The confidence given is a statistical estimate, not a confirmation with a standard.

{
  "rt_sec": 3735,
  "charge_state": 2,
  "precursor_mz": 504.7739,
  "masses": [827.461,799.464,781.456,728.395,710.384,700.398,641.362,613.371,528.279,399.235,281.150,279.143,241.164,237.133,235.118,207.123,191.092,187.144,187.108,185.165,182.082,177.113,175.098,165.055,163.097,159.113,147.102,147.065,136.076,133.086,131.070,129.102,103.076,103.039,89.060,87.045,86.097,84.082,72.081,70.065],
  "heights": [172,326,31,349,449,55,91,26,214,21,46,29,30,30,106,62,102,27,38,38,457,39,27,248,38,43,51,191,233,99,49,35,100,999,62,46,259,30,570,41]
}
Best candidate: RELEISVY (confidence 99%)
Cleavages seen: 5 of 7 | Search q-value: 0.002 | Protein's organism: Homo sapiens
Fragment matches: 72.081 imm(V), 86.097 imm(L/I), 136.076 imm(Y), 159.113 SV-CO internal, 182.082 y1, 187.108 SV internal, 281.150 y2, 399.235 b3, 528.279 b4, 613.371 a5, 641.362 b5, 700.398 a6, 710.384 b6-H2O, 728.395 b6, 799.464 a7, 827.461 b7

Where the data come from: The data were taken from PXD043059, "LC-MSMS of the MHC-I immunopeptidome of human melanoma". organism=Homo sapiens. Data were acquired on peptides that had not been treated with a protease. Data were collected on orbitrap.